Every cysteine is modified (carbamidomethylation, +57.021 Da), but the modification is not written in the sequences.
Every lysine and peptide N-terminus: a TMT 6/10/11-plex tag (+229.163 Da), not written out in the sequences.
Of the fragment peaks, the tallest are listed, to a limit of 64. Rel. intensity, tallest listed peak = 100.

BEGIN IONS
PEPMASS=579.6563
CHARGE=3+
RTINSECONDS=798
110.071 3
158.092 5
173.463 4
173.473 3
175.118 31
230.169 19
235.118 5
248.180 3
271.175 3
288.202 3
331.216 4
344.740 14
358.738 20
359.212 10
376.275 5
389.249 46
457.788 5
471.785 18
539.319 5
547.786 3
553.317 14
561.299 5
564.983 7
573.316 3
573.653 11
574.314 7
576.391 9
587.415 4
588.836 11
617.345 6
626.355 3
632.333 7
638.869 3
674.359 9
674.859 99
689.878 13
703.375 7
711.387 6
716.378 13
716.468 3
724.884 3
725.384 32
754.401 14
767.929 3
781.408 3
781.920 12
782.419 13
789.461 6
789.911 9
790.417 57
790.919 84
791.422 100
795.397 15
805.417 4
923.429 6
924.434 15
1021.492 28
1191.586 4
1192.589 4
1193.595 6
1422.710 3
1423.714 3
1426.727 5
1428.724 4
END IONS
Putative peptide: EKPEYAGDTLR - 0.99
Mods: only the fixed ones
Theoretical neutral mass: 1735.9510 Da
Matched intensity: 52%
Protein's organism: Chaetomium thermophilum
Stretches of unproven order: none
Ions assigned:
158.092,y1-NH3
175.118,y1
230.169,cleaved tag
271.175,y2-NH3
288.202,y2
331.216,a1
358.738,b2 2+
359.212,b1
389.249,y3
471.785,b4 2+
553.317,b5 2+
561.299,y5
573.653,p-H2O 3+
588.836,b6 2+
617.345,b7 2+
632.333,y6
674.859,b8 2+
689.878,y10 2+
716.378,b9-H2O 2+
716.468,b2
725.384,b9 2+
781.920,b10 2+
782.419,b10 2+ isotope
795.397,y7
924.434,y8
1021.492,y9

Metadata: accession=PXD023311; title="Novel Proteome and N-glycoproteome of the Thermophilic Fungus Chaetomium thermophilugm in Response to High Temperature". Material from Thermochaetoides thermophila was analysed. Recorded for this sample: strain: CGMCC 3.17990; material: mycelium; medium: CCM medium; time: 3 days growth; temperature: 30, 50 and 55 °C mixed in one TMT set; fraction: 11. The protease used was trypsin. Run on Q Exactive Plus, fragmented with HCD.